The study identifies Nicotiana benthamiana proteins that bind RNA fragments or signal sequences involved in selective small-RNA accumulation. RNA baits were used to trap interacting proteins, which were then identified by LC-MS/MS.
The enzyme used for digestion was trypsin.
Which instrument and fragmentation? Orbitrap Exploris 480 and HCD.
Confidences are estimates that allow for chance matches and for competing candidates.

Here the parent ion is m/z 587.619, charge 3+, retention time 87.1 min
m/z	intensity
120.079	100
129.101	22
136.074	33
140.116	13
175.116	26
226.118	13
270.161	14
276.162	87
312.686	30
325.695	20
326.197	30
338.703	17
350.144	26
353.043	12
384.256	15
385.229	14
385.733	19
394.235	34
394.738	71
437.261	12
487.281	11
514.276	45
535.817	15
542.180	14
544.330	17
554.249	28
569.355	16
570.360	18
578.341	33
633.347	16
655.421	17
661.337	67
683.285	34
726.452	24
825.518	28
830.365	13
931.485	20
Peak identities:
120.079	Imm-F
136.074	Imm-Y
175.116	y1
276.162	y2
514.276	b4
554.249	y4
633.347	a5
661.337	b5
683.285	y5
830.365	y6
931.485	b8
Interpretation: M[Oxidation]RPIFVGNFEYDTR
Reliability: 90%
Elemental formula: C79H117N21O23S | Calculated monoisotopic mass: 1759.8352 Da | Matched intensity: 46% | Cleavages seen: 7 of 13 | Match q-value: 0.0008 | Stretches of unproven order: M1-I4, V6-N8, Y11-D12